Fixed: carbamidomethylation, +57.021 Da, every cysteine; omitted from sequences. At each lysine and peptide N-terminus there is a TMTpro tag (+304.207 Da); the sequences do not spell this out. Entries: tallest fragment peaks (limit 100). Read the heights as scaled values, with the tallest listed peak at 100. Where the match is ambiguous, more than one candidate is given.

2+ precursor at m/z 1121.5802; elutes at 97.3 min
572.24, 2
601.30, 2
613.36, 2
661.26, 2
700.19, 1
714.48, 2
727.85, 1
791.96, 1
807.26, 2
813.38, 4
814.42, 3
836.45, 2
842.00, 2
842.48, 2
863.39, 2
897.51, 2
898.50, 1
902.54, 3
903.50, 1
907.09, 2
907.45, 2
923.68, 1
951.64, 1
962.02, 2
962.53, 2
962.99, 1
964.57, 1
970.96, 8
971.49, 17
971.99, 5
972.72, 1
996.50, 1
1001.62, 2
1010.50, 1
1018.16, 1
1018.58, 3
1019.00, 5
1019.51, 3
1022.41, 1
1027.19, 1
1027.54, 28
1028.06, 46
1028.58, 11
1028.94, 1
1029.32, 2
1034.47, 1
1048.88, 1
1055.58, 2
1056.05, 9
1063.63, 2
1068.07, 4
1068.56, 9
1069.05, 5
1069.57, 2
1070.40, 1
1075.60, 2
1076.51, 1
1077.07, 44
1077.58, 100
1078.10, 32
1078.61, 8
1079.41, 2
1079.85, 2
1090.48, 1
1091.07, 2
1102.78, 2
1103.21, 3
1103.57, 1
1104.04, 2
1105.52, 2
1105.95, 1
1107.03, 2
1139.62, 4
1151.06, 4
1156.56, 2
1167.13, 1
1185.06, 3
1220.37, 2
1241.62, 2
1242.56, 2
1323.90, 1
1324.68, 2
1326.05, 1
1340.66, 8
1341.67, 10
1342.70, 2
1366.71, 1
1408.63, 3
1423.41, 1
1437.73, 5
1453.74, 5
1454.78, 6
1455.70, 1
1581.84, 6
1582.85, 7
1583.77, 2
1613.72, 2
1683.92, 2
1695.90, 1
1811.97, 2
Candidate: TQGGSQTNYVLQTEELVA
Posterior probability: 90%
Mods: only the fixed ones
Formula: C90[13C]7H157N23[15N]2O35
Theoretical neutral mass: 2241.1449 Da
Precursor mass error: +0.4 ppm
Explained intensity: 7%
Measured neutral mass: 2241.146 Da
Cleavage: one end was not made by the enzyme
Explained peaks:
b10: 1340.66
b12 M+1: 1582.85
b12: 1581.84
b11: 1453.74
y8: 902.54
b9: 1241.62
b9 M+1: 1242.56
b14: 1811.97
y8 M+1: 903.50

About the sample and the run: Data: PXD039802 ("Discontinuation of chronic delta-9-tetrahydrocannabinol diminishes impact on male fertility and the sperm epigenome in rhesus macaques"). The sample under study is from Macaca mulatta. Experimental condition: run type: fraction series; material: seminal fluid; mixed conditions: pre-THC, moderate THC, heavy THC and post-discontinuation samples plus pooled reference. For digestion, trypsin was used. Measured on Orbitrap Fusion. Fragment tolerance: 0.5 m/z.